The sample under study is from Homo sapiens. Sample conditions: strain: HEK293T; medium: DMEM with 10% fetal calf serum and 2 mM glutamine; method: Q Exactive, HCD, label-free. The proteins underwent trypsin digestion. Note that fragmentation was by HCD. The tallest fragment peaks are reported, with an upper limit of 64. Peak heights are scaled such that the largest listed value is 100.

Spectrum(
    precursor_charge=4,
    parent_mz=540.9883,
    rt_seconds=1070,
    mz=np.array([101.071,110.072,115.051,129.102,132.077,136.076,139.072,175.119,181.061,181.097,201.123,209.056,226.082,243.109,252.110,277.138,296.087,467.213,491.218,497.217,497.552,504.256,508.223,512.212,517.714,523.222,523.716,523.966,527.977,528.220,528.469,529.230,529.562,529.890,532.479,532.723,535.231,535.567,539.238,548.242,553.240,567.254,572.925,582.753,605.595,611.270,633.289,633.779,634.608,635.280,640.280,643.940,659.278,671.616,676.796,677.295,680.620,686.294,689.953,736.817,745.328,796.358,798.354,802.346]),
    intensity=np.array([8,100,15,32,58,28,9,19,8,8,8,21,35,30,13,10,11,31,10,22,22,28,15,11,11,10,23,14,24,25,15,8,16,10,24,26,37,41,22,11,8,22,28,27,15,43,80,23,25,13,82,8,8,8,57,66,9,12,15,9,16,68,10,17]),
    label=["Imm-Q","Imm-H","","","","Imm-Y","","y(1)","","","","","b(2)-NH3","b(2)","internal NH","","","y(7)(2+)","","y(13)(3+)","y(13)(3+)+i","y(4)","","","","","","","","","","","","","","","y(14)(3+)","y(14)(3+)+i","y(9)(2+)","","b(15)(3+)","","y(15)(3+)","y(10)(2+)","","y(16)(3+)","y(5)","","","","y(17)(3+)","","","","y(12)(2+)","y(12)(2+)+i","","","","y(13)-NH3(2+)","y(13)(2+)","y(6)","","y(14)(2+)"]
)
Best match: NQSDINHSTSGSHYENSQR
Conf.: near certain, 99%
Modified residues: none | Chemical formula: C85H129N31O36 | Monoisotopic mass: 2159.9216 Da | Explained intensity: 61% | Bond coverage: 13 of 18 | Protein's organism: Homo sapiens | Order taken from the database: N1-Q2, S8-T9, G11-S12, N16-Q18